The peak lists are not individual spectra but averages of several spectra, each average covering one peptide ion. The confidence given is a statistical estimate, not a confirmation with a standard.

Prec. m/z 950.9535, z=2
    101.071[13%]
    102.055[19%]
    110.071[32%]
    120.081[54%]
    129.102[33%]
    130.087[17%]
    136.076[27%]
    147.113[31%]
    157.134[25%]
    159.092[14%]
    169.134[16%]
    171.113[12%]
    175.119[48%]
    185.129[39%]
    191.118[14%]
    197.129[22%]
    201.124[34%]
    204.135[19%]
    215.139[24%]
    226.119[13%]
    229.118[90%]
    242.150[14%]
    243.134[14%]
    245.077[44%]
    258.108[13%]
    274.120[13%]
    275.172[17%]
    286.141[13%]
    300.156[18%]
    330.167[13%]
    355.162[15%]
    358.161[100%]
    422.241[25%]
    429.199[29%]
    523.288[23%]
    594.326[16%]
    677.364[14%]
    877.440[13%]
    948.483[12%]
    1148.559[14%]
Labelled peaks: 102.06 -> imm E; 120.08 -> imm F; 129.10 -> y1-H2O+; 130.09 -> y1-NH3+; 147.11 -> y1+; 157.13 -> internal IA-CO; 185.13 -> internal IA; 201.12 -> a2+; 215.14 -> internal EI-CO; 229.12 -> b2+; 243.13 -> internal EI; 245.08 -> internal DE; 275.17 -> y3+; 330.17 -> a3+; 358.16 -> b3+; 422.24 -> y4+; 429.20 -> internal DEIA; 523.29 -> y5+; 594.33 -> y6+; 677.36 -> y7-CH4SO+; 877.44 -> y9-CH4SO+; 948.48 -> y10-CH4SO+; 1148.56 -> y12-CH4SO+
Proposed peptides:
- IDEIAFAEAAEM(+15.99)ATFGAK (0.90)
PTMs: oxidation on M12
Calculated mass: 1899.8924 Da
Cleavages seen: 7 of 17
Organism: Escherichia coli
Order not shown by the fragments: I1-D2, I4-M12, G16-A17

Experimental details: Organism of origin: Escherichia coli. Peptides were fragmented with HCD.